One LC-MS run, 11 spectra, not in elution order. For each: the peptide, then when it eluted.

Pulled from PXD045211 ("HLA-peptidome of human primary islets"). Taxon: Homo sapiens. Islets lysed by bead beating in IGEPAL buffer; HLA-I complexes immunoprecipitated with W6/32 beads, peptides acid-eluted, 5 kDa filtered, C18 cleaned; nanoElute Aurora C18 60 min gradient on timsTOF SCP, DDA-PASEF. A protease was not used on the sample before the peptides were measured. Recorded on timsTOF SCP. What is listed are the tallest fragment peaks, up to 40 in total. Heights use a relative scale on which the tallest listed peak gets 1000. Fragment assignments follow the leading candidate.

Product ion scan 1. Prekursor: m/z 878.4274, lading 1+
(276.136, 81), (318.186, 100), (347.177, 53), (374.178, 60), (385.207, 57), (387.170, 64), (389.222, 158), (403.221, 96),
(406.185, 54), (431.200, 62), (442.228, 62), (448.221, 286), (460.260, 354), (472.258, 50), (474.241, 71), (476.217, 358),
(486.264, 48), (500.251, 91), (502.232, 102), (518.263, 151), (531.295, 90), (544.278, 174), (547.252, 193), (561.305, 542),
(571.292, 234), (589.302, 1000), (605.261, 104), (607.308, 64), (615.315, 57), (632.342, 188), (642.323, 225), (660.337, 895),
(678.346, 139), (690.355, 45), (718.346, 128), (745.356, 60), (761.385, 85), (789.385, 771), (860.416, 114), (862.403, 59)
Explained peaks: 276.136 [internal AGF], 318.186 [internal GFL], 385.207 [y4-H2O+], 389.222 [internal AGFL], 403.221 [y4+], 448.221 [a5+], 476.217 [b5+], 561.305 [a6+], 571.292 [b6-H2O+], 589.302 [b6+], 607.308 [y6+], 632.342 [a7+], 642.323 [b7-H2O+], 660.337 [b7+], 678.346 [y7+], 761.385 [a8+], 789.385 [b8+], 860.416 [precursor-H2O+]
Leading candidate: AEAGFLAEA
Posterior probability: 95%
RT: 44.2 min

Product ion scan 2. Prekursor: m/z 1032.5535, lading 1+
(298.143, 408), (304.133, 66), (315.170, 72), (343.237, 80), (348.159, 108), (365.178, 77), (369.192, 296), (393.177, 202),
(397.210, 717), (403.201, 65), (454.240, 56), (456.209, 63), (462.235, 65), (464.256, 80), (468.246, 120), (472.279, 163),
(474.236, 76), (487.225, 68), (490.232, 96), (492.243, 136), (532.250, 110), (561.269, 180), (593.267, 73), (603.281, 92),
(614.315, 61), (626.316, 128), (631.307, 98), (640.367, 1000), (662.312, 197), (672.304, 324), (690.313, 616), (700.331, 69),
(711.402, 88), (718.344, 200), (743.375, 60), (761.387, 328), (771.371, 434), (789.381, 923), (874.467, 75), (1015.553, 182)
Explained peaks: 298.143 [internal PAE], 343.237 [y3+], 365.178 [a4+], 393.177 [b4+], 397.210 [internal PAEV], 403.201 [internal YAPA], 462.235 [a5+], 472.279 [y4+], 490.232 [b5+], 561.269 [b6+], 640.367 [y6+], 662.312 [a7+], 672.304 [b7-H2O+], 690.313 [b7+], 711.402 [y7+], 761.387 [a8+], 771.371 [b8-H2O+], 789.381 [b8+], 874.467 [y8+]
Leading candidate: GTYAPAEVPK
Posterior probability: 99%
RT: 22.2 min

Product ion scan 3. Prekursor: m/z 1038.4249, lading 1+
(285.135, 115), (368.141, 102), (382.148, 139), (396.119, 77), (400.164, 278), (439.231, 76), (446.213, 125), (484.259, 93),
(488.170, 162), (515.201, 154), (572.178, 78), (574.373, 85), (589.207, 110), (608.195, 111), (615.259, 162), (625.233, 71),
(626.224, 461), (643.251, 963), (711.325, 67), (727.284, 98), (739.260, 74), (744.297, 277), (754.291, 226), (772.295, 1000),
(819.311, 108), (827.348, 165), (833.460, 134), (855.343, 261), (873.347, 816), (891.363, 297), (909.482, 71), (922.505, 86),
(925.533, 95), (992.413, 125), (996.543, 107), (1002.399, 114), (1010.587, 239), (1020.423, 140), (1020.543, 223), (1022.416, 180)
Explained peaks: 285.135 [b2+], 400.164 [b3+], 488.170 [internal DNEE], 615.259 [a5+], 625.233 [b5-H2O+], 626.224 [b5-NH3+], 643.251 [b5+], 744.297 [a6+], 754.291 [y6+], 772.295 [b6+], 855.343 [b7-H2O+], 873.347 [b7+], 891.363 [y7+], 1020.423 [precursor-H2O+]
Leading candidate: FHDNEETF
Posterior probability: 99%
RT: 24.1 min

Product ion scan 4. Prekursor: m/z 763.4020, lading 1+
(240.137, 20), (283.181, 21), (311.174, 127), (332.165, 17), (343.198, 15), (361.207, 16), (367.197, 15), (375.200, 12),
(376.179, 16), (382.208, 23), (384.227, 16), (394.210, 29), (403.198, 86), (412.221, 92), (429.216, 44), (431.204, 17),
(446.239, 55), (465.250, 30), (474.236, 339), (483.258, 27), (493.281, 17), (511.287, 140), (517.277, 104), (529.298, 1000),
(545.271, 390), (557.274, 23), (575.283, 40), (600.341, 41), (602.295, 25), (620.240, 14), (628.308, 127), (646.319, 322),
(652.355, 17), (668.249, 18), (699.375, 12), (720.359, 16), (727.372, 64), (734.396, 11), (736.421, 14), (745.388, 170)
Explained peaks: 240.137 [internal APA], 311.174 [internal APAA], 332.165 [b3+], 343.198 [y4-H2O+], 361.207 [y4+], 375.200 [a4+], 403.198 [b4+], 412.221 [internal PAAAT], 446.239 [a5+], 474.236 [b5+], 511.287 [y6-H2O+], 517.277 [a6+], 529.298 [y6+], 545.271 [b6+], 600.341 [y7+], 628.308 [b7-H2O+], 646.319 [b7+], 745.388 [precursor-H2O+]
Leading candidate: YAPAAATV
Posterior probability: 99%
RT: 26.8 min

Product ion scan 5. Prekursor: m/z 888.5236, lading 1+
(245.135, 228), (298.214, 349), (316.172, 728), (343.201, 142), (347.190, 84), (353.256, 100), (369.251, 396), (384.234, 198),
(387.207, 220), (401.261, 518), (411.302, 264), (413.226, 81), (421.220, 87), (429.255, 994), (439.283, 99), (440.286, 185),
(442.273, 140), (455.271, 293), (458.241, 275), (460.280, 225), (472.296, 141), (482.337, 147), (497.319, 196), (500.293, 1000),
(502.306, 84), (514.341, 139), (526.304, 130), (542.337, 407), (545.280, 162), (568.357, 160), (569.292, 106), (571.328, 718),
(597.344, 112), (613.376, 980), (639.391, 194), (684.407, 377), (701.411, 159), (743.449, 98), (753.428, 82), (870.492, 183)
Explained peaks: 245.135 [b2+], 298.214 [internal LAL], 316.172 [b3+], 343.201 [internal LAAS], 347.190 [y4+], 369.251 [internal ALLA], 401.261 [a4+], 411.302 [internal LALL], 429.255 [b4+], 442.273 [y5-H2O+], 460.280 [y5+], 514.341 [a5+], 542.337 [b5+], 613.376 [b6+], 684.407 [b7+], 753.428 [b8-H2O+], 870.492 [precursor-H2O+]
Leading candidate: MLALLAASV
Posterior probability: 99%
RT: 66.3 min

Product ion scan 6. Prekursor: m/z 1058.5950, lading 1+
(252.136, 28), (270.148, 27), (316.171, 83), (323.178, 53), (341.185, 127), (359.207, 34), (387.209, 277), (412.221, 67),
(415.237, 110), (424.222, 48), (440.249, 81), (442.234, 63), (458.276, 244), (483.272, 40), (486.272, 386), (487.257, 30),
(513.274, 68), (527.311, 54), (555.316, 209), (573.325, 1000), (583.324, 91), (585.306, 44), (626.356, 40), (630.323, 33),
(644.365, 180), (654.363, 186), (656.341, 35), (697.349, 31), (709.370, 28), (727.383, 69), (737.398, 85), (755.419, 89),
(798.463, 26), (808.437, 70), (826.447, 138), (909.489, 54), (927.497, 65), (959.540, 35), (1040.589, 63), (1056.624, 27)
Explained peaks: 252.136 [internal PAT-H2O], 270.148 [internal PAT], 316.171 [internal PFA], 341.185 [internal APAT], 387.209 [internal PFAA], 415.237 [b4+], 442.234 [internal PATAT], 458.276 [a5+], 486.272 [b5+], 555.316 [y6-H2O+], 573.325 [y6+], 583.324 [b6+], 626.356 [y7-H2O+], 644.365 [y7+], 654.363 [b7+], 737.398 [b8-H2O+], 755.419 [b8+], 798.463 [a9+], 808.437 [b9-H2O+], 826.447 [b9+], 909.489 [b10-H2O+], 927.497 [b10+], 1040.589 [precursor-H2O+]
Leading candidate: VPFAAPATATI
Posterior probability: 99%
RT: 52.2 min

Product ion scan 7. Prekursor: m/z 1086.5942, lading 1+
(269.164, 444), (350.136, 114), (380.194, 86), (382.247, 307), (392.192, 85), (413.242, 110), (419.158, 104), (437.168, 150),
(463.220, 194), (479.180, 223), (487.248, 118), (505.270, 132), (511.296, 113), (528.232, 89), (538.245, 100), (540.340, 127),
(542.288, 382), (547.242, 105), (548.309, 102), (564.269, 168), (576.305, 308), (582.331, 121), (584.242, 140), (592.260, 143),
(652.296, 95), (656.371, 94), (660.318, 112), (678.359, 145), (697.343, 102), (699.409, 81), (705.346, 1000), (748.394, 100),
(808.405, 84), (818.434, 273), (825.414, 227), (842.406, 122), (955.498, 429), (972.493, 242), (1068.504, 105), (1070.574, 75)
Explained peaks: 269.164 [y2+], 350.136 [internal YDA], 380.194 [internal EIH], 382.247 [y3+], 463.220 [internal LYDA], 479.180 [internal YDAE], 487.248 [b4-H2O+], 505.270 [b4+], 511.296 [y4+], 548.309 [a5+], 576.305 [b5+], 582.331 [y5+], 697.343 [y6+], 705.346 [b6+], 818.434 [b7+], 842.406 [y7-H2O+], 955.498 [b8+]
Leading candidate: LLYDAEIHL
Posterior probability: 99%
RT: 54.0 min

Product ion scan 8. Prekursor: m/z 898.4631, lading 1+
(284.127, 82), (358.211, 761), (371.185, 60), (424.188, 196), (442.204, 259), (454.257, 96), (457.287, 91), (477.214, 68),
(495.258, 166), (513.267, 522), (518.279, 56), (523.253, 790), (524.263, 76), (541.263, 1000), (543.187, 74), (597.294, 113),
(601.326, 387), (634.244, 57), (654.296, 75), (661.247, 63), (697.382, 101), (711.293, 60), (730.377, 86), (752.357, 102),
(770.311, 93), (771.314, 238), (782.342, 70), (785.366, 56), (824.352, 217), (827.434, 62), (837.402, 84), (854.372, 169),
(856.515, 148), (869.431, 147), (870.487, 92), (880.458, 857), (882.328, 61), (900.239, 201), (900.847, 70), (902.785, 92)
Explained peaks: 284.127 [internal PEG], 358.211 [y3+], 424.188 [b5-H2O+], 442.204 [b5+], 457.287 [y4+], 513.267 [a6+], 523.253 [b6-H2O+], 524.263 [b6-H2O+ iso1], 541.263 [b6+], 601.326 [y6+], 730.377 [y7+], 752.357 [b8+], 827.434 [y8+], 880.458 [precursor-H2O+]
Leading candidate: APEGSVPNK
Posterior probability: 99%
RT: 22.3 min

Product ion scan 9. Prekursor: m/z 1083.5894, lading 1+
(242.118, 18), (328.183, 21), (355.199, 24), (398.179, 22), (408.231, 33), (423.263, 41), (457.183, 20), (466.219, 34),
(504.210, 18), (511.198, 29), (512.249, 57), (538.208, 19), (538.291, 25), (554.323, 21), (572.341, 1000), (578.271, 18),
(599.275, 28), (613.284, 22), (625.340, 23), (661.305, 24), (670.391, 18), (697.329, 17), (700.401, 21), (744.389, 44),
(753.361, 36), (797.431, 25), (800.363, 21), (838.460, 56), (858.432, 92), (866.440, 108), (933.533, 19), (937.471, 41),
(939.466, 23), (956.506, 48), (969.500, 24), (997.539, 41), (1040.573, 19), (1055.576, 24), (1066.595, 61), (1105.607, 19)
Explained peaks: 242.118 [internal PSG], 355.199 [internal PSGL], 512.249 [b5+], 554.323 [y6-H2O+], 572.341 [y6+], 744.389 [y8+], 753.361 [b8+], 858.432 [y9+], 866.440 [b9+], 937.471 [b10+], 969.500 [y10-NH3+]
Leading candidate: PKNGDPSGLAK
Posterior probability: 99%
RT: 35.0 min

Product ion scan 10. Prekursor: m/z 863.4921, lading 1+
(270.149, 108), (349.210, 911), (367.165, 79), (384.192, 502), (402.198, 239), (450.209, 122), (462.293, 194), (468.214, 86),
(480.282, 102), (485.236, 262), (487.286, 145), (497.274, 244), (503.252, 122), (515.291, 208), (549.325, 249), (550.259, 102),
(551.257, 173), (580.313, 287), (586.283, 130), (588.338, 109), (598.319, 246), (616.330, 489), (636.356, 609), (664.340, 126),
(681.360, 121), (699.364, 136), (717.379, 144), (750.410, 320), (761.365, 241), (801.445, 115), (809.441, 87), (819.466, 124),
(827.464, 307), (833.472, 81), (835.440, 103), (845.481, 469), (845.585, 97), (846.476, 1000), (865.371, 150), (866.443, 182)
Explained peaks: 349.210 [y3+], 384.192 [b4-H2O+], 402.198 [b4+], 462.293 [y4+], 487.286 [a5+], 497.274 [b5-H2O+], 515.291 [b5+], 549.325 [y5+], 588.338 [a6+], 598.319 [b6-H2O+], 616.330 [b6+], 636.356 [y6+], 699.364 [b7-H2O+], 717.379 [b7+], 750.410 [y7+], 845.481 [precursor-H2O+]
Leading candidate: INSSITTK
Posterior probability: 99%
RT: 19.3 min

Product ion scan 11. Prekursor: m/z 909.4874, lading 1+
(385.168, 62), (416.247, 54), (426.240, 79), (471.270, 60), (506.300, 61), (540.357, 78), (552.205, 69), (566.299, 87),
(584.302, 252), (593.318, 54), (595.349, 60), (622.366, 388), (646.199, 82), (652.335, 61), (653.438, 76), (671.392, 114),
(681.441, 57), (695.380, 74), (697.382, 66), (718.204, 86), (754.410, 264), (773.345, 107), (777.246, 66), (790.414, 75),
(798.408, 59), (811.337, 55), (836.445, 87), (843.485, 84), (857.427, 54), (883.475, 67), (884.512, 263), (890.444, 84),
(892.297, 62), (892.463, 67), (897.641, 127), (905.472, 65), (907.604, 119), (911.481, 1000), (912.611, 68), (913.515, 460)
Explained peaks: 385.168 [b4+], 566.299 [b6-H2O+], 584.302 [b6+], 622.366 [y6+], 697.382 [b7+], 754.410 [b8+], 892.463 [precursor-NH3+]
Leading candidate: ATDPKAIGH
Posterior probability: 98%
RT: 5.8 min